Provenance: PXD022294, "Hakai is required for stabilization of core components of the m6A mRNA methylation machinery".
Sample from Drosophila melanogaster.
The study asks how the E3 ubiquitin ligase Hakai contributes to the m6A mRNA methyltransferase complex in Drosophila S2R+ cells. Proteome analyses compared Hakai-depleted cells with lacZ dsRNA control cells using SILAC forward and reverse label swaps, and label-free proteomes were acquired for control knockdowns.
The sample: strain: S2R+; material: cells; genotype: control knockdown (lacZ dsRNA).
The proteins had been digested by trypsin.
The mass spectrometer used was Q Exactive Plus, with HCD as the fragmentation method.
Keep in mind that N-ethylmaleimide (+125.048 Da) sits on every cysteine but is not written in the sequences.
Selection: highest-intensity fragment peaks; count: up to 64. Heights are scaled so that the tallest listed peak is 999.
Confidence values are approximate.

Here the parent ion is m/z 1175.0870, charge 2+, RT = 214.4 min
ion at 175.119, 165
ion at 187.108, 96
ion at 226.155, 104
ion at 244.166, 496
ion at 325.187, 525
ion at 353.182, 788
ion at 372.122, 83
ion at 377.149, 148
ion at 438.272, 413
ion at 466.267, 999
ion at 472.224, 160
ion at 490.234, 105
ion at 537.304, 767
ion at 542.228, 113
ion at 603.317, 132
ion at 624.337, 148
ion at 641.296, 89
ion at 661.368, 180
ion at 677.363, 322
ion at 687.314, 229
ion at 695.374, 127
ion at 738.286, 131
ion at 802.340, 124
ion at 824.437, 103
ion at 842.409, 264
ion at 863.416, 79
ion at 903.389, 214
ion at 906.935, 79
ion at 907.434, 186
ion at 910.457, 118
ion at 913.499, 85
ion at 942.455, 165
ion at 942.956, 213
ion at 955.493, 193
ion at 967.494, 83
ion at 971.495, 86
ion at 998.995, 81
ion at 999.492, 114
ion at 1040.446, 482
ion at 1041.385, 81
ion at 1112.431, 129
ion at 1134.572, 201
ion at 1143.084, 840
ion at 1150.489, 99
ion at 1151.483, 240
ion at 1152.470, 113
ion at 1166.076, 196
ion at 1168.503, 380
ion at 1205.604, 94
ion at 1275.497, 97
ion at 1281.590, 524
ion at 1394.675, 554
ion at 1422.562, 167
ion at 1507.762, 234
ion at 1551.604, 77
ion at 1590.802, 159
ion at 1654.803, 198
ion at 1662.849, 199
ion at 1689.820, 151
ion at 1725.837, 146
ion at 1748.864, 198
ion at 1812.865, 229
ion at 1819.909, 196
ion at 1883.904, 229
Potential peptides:
- (pyro)-QGALIASAM(ox)ILIQHTDQSCPK (confidence 0.99)
Mods: cyclisation to pyroglutamate on the N-terminus and oxidation on M9; Elemental formula: C101H165N27O33S2; Calculated mass: 2348.1505 Da; Bonds covered: 15 of 20; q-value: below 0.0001; Species: Drosophila melanogaster; Stretches of unproven order: Q1-L4, Q17-S18, P20-K21
Peak labels: y2-H2O = 226.155, y2 = 244.166, a4 = 325.187, b4 = 353.182, int ASAM(ox) = 377.149, a5 = 438.272, b5 = 466.267, y3 = 472.224, b6 = 537.304, y4-NH3 = 542.228, b7 = 624.337, y10++ = 641.296, b8-H2O = 677.363, y5 = 687.314, b8 = 695.374, y6 = 802.340, b9 = 842.409, y14++ = 863.416, y7 = 903.389, y15++ = 906.935, y16-CH4SO++ = 910.457, y16++ = 942.455, y16++ iso1 = 942.956, b10 = 955.493, y17++ = 998.995, y17++ iso1 = 999.492, y8 = 1040.446, prec-CH4SO++ = 1143.084, y9-H2O = 1150.489, y9-NH3 = 1151.483, prec-H2O++ = 1166.076, y9 = 1168.503, y10 = 1281.590, y11 = 1394.675, y12 = 1507.762, y13-CH4SO = 1590.802, y13 = 1654.803, b16 = 1662.849, y14 = 1725.837, y15-CH4SO = 1748.864, y15 = 1812.865, y16-CH4SO = 1819.909, y16 = 1883.904